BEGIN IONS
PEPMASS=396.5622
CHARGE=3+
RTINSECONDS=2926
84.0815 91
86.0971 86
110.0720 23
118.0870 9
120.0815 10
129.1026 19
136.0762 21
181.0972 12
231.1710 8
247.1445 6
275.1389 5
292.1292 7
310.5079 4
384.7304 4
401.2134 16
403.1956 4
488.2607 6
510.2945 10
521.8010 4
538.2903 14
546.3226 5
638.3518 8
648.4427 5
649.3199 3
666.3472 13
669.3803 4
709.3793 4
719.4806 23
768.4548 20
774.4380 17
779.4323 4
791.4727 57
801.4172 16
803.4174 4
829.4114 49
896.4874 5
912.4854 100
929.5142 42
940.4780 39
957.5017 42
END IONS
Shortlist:
* KYQPRFHIV (90%)
Formula: C57H86N16O12 | Monoisotopic mass: 1186.6611 Da | Precursor mass error: +3.1 ppm | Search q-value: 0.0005 | Neutral mass: 1186.665 Da | Order taken from the database: K1-Q3, P4-H7
Peak annotations: 84.0815 [imm. K-17], 86.0971 [imm. L/I], 110.0720 [imm. H], 118.0870 [y1], 120.0815 [imm. F], 136.0762 [imm. Y], 231.1710 [y2], 275.1389 [b2-17], 384.7304 [y6^2+], 403.1956 [b3-17], 538.2903 [internal-PRFH], 768.4548 [y6], 803.4174 [b6-17], 929.5142 [a7], 940.4780 [b7-17], 957.5017 [b7]

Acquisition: Derived from Homo sapiens. Experimental condition: extract: MHC class I immunoprecipitated peptides. Digestion protocol: none (no protease). MS used: orbitrap.